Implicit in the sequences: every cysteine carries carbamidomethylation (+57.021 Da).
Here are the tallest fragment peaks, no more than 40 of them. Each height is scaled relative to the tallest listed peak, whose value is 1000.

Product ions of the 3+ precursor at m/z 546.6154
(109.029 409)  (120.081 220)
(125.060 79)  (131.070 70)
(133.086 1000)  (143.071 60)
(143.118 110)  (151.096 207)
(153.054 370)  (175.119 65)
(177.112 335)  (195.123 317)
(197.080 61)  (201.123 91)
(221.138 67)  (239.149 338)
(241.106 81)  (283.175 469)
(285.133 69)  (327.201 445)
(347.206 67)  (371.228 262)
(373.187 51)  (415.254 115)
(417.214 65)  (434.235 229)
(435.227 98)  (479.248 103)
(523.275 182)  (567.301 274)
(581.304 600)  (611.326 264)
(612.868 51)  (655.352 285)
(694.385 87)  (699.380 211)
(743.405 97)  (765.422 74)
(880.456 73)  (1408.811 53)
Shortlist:
#1 GLTMQQVDAIFSATR | almost certain
Elemental formula: C70H116N20O23S | Theoretical neutral mass: 1636.8243 Da | Precursor mass error: +0.0 ppm | Intensity explained: 20% | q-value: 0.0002 | Order taken from the database: G1-V7, A13-T14
Assignments: 175.119 -> y1 +R | 347.206 -> y3 +AT | 434.235 -> y4 +S | 581.304 -> y5 +F | 694.385 -> y6 +I | 765.422 -> y7 +A | 880.456 -> y8 +D | 417.214 -> y4-17 | 143.118 -> a2 | 120.081 -> imm. F

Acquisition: enzyme=trypsin. Multiply charged fragments may be listed at their singly charged m/z, since the data were charge-deconvoluted.